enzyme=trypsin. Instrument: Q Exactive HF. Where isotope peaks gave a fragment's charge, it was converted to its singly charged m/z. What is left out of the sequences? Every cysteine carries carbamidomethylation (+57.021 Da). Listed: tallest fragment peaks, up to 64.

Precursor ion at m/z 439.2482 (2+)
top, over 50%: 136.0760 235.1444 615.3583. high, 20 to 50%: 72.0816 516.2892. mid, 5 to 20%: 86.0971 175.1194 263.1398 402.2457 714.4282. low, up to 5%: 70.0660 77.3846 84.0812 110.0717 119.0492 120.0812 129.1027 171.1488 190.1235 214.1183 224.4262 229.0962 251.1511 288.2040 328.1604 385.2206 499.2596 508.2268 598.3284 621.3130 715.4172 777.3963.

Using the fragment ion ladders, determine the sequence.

The precursor has m/z 439.2482 and charge 2+, which gives a neutral mass of 876.482 Da.

y ladder, read from the C-terminal end, beginning with water plus a proton (19.018):
y1 175.1194: +156.1016 = R
y2 288.2040: +113.0846 = L/I
y3 402.2457: +114.0417 = N
y4 516.2892: +114.0435 = N
y5 615.3583: +99.0691 = V
y6 714.4282: +99.0699 = V
Last y ion to whole peptide (MH+): 163.06 = Y

YVVNNLR, calculated mass 876.482 Da, is the peptide that was matched. These steps cannot tell L from I.

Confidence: 99%
Assigned peaks:
m/z 136.0760: Y immonium
m/z 615.3583: y(5)
m/z 235.1444: a(2)
m/z 72.0816: V immonium
m/z 516.2892: y(4)
m/z 263.1398: b(2)
m/z 714.4282: y(6)
m/z 175.1194: y(1)
m/z 402.2457: y(3)
m/z 86.0971: L/I immonium
m/z 328.1604: internal VNN
m/z 598.3284: y(5)-NH3
m/z 499.2596: y(4)-NH3
m/z 385.2206: y(3)-NH3
m/z 214.1183: internal VN
m/z 288.2040: y(2)